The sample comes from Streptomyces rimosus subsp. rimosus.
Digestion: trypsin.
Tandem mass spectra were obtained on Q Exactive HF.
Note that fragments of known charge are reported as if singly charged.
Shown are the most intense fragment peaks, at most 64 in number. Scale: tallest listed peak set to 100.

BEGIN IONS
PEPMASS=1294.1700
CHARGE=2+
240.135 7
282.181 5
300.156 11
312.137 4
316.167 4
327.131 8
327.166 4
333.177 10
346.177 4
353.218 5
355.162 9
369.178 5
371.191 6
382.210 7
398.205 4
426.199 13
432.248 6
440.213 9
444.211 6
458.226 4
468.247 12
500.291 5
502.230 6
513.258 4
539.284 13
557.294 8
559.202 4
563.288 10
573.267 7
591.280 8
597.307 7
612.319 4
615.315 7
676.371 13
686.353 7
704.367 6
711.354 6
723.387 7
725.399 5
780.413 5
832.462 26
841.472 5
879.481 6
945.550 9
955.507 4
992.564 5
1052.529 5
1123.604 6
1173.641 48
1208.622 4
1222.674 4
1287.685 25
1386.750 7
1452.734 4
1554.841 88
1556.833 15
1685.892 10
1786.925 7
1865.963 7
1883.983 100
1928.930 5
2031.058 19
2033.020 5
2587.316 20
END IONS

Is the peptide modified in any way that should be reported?
Negative.

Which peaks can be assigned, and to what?
333.18  y3+
432.25  y4+
563.29  y5+
676.37  y6+
832.46  y8+
945.55  y9+
1173.64  y11+
1287.69  y12+
1386.75  y13+
1554.84  y15+
1685.89  y16+
1786.93  y17+
1883.98  y18+
2031.06  y19+
300.16  b3+
371.19  b4+
458.23  b5+
557.29  b6+
704.37  b7+
1865.96  y18-H2O+
440.21  b5-H2O+
539.28  b6-H2O+
686.35  b7-H2O+
346.18  int FPT
382.21  int PAVN
597.31  int PTMPAV

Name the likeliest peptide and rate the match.
- IADASVFPTMPAVNPMIGVLMVGEK	near certain, 99%

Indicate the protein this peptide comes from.
Choline oxidase (codA, A0ABY3YZV9), residues 474 to 498.

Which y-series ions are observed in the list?
y3, y4, y5, y6, y8, y9, y11, y12, y13, y15, y16, y17, y18 and y19.

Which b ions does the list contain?
b3, b4, b5, b6 and b7.